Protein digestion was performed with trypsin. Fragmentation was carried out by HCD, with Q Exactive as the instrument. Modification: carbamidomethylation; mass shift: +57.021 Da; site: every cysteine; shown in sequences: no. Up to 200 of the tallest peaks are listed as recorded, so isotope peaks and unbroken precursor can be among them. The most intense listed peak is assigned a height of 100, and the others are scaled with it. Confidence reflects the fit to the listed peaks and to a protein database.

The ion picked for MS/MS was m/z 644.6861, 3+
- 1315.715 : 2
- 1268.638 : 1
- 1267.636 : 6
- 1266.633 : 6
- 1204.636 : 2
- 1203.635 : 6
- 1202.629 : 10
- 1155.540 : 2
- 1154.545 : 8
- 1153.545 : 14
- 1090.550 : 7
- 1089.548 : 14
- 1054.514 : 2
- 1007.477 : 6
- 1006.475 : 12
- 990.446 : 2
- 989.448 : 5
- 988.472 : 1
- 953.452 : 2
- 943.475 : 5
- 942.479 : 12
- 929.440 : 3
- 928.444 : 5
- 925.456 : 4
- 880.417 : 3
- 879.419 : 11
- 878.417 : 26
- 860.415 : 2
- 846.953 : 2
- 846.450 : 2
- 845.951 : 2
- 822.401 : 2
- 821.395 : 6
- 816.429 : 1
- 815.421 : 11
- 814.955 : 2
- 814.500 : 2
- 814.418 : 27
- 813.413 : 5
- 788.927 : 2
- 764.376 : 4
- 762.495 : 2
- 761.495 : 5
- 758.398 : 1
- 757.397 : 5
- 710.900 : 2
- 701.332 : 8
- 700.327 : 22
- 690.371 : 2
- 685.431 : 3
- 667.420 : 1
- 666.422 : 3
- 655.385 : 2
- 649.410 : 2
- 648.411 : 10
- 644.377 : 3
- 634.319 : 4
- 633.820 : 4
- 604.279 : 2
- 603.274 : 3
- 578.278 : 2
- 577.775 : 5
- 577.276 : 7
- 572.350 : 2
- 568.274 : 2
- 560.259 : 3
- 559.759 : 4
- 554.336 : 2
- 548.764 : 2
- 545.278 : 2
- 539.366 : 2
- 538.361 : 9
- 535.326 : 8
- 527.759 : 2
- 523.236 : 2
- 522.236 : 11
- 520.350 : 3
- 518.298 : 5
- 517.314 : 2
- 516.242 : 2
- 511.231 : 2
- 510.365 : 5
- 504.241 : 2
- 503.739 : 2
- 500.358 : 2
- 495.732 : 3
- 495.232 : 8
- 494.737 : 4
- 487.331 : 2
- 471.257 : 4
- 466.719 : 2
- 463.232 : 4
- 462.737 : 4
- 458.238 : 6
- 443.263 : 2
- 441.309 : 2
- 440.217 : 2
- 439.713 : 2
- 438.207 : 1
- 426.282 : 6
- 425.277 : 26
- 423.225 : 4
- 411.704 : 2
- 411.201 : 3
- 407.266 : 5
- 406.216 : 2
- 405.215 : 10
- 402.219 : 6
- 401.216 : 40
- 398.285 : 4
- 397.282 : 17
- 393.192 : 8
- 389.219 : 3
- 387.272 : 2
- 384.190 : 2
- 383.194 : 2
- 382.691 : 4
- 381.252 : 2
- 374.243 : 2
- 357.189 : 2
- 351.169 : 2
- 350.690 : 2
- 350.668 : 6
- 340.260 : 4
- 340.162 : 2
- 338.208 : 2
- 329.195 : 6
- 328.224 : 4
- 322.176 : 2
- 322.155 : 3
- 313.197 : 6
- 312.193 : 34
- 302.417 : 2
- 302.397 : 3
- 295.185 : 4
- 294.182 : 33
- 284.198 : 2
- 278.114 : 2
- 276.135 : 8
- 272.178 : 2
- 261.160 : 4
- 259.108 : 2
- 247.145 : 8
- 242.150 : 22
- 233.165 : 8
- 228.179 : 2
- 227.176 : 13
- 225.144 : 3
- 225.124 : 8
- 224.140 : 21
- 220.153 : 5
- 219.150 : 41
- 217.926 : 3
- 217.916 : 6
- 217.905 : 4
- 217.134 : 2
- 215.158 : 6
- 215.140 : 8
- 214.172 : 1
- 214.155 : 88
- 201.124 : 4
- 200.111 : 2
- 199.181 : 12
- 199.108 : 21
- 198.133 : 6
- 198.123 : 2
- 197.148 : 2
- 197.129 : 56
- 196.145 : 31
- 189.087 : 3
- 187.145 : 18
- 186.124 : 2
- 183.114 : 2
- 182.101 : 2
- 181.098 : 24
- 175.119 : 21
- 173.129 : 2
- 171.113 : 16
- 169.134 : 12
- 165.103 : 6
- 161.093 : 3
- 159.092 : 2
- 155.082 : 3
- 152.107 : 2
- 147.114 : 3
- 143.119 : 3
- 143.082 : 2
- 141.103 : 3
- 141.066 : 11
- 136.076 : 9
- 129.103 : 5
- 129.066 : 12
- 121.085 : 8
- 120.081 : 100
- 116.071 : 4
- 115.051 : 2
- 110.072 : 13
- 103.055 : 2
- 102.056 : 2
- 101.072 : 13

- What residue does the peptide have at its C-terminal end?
  R, that is, arginine.

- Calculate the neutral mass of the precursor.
  Computed: 1931.036 Da. Method: (m/z − 1.00728) × 3.

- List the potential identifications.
  1. QLPTLILFQGGK(+114.04)EAM(+15.99)R - confident, 99%

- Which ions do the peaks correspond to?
  101.072 -> a_1, 102.056 -> immonium E, 120.081 -> immonium F, 121.085 -> immonium F M+1, 175.119 -> y_1, 214.155 -> a_2, 215.158 -> a_2 M+1, 224.140 -> b_2-H2O, 225.124 -> b_2-NH3, 225.144 -> b_2-H2O M+1, 242.150 -> b_2, 294.182 -> int. LPT-H2O, 295.185 -> int. LPT-H2O M+1, 312.193 -> int. LPT, 313.197 -> int. LPT M+1, 322.155 -> y_2, 322.176 -> b_3-NH3, 328.224 -> int. TLI, 329.195 -> y_3-CH4SO, 340.260 -> int. LIL, 350.690 -> y_5-CH4SO^2+, 357.189 -> int. GGK(+114.04), 374.243 -> int. ILF, 382.691 -> y_5^2+, 383.194 -> y_5^2+ M+1, 389.219 -> int. LFQ, 393.192 -> y_3, 411.201 -> y_6^2+, 411.704 -> y_6^2+ M+1, 423.225 -> b_4-NH3, 425.277 -> int. LPTL, 426.282 -> int. LPTL M+1, 439.713 -> y_7^2+, 440.217 -> y_7^2+ M+1, 441.309 -> int. TLIL, 458.238 -> y_4-CH4SO, 487.331 -> int. LILF, 494.737 -> y_8-H2O^2+, 495.232 -> y_8-NH3^2+, 495.732 -> y_8-NH3^2+ M+1, 503.739 -> y_8^2+, 504.241 -> y_8^2+ M+1, 522.236 -> y_4, 523.236 -> y_4 M+1, 535.326 -> b_5-H2O, 538.361 -> int. PTLIL, 539.366 -> int. PTLIL M+1, 545.278 -> y_9-CH4SO^2+, 568.274 -> y_9-H2O^2+, 577.276 -> y_9^2+, 577.775 -> y_9^2+ M+1, 578.278 -> y_9^2+ M+2, 633.820 -> y_10^2+, 634.319 -> y_10^2+ M+1, 648.411 -> b_6-H2O, 649.410 -> b_6-H2O M+1, 666.422 -> b_6, 667.420 -> b_6 M+1, 685.431 -> int. PTLILF, 757.397 -> y_6-CH4SO, 758.398 -> y_6-CH4SO M+1, 761.495 -> b_7-H2O, 762.495 -> b_7-H2O M+1, 764.376 -> y_5, 814.418 -> y_7-CH4SO, 815.421 -> y_7-CH4SO M+1, 816.429 -> y_7-CH4SO M+2, 821.395 -> y_6, 822.401 -> y_6 M+1, 845.951 -> y_14^2+, 846.450 -> y_14^2+ M+1, 846.953 -> y_14^2+ M+2, 860.415 -> y_7-H2O, 878.417 -> y_7, 879.419 -> y_7 M+1, 880.417 -> y_7 M+2, 942.479 -> y_8-CH4SO, 943.475 -> y_8-CH4SO M+1, 988.472 -> y_8-H2O, 989.448 -> y_8-NH3, 990.446 -> y_8-NH3 M+1, 1006.475 -> y_8, 1007.477 -> y_8 M+1, 1089.548 -> y_9-CH4SO, 1090.550 -> y_9-CH4SO M+1, 1153.545 -> y_9, 1154.545 -> y_9 M+1, 1155.540 -> y_9 M+2, 1202.629 -> y_10-CH4SO, 1203.635 -> y_10-CH4SO M+1, 1204.636 -> y_10-CH4SO M+2, 1266.633 -> y_10, 1267.636 -> y_10 M+1, 1268.638 -> y_10 M+2, 1315.715 -> y_11-CH4SO